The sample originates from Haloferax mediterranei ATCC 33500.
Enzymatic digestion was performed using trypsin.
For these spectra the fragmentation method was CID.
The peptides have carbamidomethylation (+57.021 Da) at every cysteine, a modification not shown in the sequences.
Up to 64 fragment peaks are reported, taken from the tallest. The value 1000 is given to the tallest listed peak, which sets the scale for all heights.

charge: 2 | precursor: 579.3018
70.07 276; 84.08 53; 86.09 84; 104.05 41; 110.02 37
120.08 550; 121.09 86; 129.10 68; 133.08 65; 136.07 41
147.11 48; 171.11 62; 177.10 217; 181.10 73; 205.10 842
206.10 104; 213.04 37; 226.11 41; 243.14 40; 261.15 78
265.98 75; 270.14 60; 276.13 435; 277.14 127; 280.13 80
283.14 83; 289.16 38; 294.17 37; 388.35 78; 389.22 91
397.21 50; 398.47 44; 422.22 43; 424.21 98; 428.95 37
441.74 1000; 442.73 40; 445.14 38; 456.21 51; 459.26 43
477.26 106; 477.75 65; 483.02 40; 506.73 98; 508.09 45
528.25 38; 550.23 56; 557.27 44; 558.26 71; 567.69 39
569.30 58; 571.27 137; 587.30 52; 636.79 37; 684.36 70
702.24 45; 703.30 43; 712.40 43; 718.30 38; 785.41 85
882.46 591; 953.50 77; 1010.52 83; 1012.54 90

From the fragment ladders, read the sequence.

With m/z 579.3018 and charge 2+, the precursor has a neutral mass of 1156.589 Da.

y series, C-terminal residue first, counted from water plus a proton (19.018):
y1 147.11: +128.09 = K
y2 261.15: +114.04 = N
y3 424.21: +163.06 = Y
y4 571.27: +147.06 = F
y5 684.36: +113.09 = L/I
y6 785.41: +101.05 = T
y7 882.46: +97.05 = P
y8 953.50: +71.04 = A
y9 1010.52: +57.02 = G
End of the y ladder to MH+: 147.08 = F

Reading from the N-terminal end, the b series starts at a proton (1.007):
b2 205.10: +204.09 = possibly F + G (order not shown)
b3 276.13: +71.03 = A
b ion 587.30: +311.17 = a gap of unknown composition

Matched to FGAPTIFYNK, 1156.592 Da calc. Note that the steps do not separate L from I.

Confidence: firm, 99%
Annotation: 441.74 = y7 2+, 205.10 = b2, 882.46 = y7, 120.08 = imm F, 276.13 = b3, 70.07 = imm P, 177.10 = a2, 571.27 = y4, 477.26 = y8 2+, 424.21 = y3, 785.41 = y6, 86.09 = imm L/I, 1010.52 = y9, 261.15 = y2, 953.50 = y8, 684.36 = y5, 129.10 = y1-H2O, 270.14 = internal-APT, 569.30 = b6-H2O, 84.08 = imm K-NH3, 587.30 = b6, 147.11 = y1, 459.26 = internal-PTIF, 136.07 = imm Y, 243.14 = y2-H2O